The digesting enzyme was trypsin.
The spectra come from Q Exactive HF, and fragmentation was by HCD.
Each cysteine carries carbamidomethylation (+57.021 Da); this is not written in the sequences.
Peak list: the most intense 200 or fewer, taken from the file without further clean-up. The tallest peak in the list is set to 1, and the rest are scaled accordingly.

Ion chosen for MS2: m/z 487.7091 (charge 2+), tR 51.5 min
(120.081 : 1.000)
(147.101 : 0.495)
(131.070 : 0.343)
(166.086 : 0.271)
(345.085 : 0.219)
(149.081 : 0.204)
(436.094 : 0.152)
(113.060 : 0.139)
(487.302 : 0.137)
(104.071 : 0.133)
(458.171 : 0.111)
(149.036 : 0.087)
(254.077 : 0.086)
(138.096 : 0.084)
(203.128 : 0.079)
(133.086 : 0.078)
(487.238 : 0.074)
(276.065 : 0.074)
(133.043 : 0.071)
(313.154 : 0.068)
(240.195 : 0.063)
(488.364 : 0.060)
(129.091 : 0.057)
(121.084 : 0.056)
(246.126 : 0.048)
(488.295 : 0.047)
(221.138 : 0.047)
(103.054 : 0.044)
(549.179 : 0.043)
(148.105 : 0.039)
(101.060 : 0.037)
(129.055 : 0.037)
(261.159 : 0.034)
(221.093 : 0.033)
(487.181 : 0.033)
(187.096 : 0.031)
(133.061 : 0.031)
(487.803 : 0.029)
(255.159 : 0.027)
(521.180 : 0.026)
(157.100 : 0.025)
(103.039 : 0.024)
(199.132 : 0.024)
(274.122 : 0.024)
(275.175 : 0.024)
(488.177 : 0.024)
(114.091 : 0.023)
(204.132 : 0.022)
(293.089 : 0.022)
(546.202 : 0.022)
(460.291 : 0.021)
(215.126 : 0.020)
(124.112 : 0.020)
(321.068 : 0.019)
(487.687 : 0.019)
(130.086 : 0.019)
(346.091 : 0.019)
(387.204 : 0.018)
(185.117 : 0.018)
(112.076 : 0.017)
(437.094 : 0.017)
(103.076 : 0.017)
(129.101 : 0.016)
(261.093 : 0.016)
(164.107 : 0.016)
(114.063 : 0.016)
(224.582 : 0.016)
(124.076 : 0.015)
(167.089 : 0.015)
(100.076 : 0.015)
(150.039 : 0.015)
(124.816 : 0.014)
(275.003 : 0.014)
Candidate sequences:
#1 DCCIIFF (confidence 90%)
Elemental formula: C44H63N9O12S2
Theoretical neutral mass: 973.4038 Da
Matched intensity: 33%
Bond coverage: 5 of 6
Identified fragments: 166.086 -> y1, 313.154 -> y2, 276.065 -> b2, 436.094 -> b3, 549.179 -> b4, 387.204 -> internal CII, 120.081 -> imm. F, 133.043 -> imm. C(cam), 121.084 -> imm. F 13C, 167.089 -> y1 13C, 437.094 -> b3 13C